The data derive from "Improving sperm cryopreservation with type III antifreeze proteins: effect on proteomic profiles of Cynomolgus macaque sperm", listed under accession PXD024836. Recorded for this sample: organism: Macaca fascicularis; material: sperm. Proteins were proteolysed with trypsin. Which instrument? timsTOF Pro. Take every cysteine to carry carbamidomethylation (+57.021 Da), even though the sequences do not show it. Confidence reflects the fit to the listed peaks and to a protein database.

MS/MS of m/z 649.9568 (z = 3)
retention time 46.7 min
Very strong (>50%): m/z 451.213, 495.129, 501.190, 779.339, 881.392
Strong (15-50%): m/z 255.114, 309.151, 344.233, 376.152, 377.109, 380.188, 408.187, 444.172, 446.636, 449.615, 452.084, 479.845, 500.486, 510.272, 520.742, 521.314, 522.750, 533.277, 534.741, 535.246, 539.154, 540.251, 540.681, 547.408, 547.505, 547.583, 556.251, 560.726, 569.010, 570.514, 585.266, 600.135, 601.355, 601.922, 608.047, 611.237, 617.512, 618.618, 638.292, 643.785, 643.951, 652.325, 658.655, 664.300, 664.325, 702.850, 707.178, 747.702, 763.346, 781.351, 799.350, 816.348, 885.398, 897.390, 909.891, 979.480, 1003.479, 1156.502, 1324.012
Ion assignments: no ion series assigned
ID: not identified
Measured neutral mass: 1946.849 Da